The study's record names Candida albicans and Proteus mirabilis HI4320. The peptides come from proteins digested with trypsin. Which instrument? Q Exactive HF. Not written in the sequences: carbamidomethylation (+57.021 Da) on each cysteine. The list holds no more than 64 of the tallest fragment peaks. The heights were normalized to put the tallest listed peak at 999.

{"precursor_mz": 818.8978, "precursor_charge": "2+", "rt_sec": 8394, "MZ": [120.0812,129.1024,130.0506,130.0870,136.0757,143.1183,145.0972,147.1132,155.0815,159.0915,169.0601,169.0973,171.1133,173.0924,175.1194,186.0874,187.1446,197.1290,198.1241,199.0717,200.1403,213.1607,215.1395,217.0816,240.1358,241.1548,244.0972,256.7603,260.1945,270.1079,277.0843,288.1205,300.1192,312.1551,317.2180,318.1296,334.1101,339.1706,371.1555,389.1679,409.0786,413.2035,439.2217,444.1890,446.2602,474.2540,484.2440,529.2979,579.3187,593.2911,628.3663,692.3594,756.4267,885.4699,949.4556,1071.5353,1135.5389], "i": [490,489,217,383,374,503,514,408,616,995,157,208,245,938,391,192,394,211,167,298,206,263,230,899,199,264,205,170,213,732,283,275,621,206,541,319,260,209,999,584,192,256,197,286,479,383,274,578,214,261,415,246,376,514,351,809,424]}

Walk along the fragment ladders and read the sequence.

Precursor: m/z 818.8978; charge: 2+; neutral mass: 1635.781 Da.

With water plus a proton (19.018) as the starting point, the y ladder from the C-terminus reads:
y1 147.1132: +128.0954 = K
y2 260.1945: +113.0813 = L/I
y3 317.2180: +57.0235 = G
y4 446.2602: +129.0422 = E
y5 593.2911: +147.0309 = M(+15.99)
y6 692.3594: +99.0683 = V
y8 949.4556: +257.0962 = possibly C(+57.02) + P, or E + Q (order not shown)
y9 1135.5389: +186.0833 = W
The whole peptide (MH+) lies 501.25 above the last y ion, matching an unassigned stretch

The b series goes from the N-terminus, and its starting value is a proton (1.007):
b2 173.0924: +172.0851 = possibly A + T (order not shown)
b3 288.1205: +115.0281 = D
b4 389.1679: +101.0474 = T

Joining the ladders at b 389.1679 and y 1135.5389: 113.09 = L/I

Result: [172.0851 Da]DTLW[257.0962 Da]VM(ox)EGLK, incomplete where a mass is shown. Read L as L or I.

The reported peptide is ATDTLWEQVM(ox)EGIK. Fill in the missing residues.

AT accounts for the 172.0851 gap (calc. 172.085).
EQ accounts for the 257.0962 gap (calc. 257.101).
Calculated mass 1635.781 Da; observed 1635.781 Da.

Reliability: almost certain
Annotation:
147.1132,y1
260.1945,y2
317.2180,y3
446.2602,y4
593.2911,y5
692.3594,y6
949.4556,y8
1135.5389,y9
173.0924,b2
288.1205,b3
389.1679,b4
129.1024,y1-H2O
130.0870,y1-NH3
529.2979,y5-CH4SO
628.3663,y6-CH4SO
756.4267,y7-CH4SO
885.4699,y8-CH4SO
155.0815,b2-H2O
270.1079,b3-H2O
371.1555,b4-H2O
484.2440,b5-H2O
145.0972,a2
143.1183,internal-GI-CO
171.1133,internal-GI
187.1446,internal-TL-CO
197.1290,internal-TL-H2O
199.0717,internal-TD-H2O
215.1395,internal-TL
217.0816,internal-TD
277.0843,internal-M(ox)E
300.1192,internal-TDT-H2O
318.1296,internal-TDT
444.1890,internal-WEQ
159.0915,Imm-W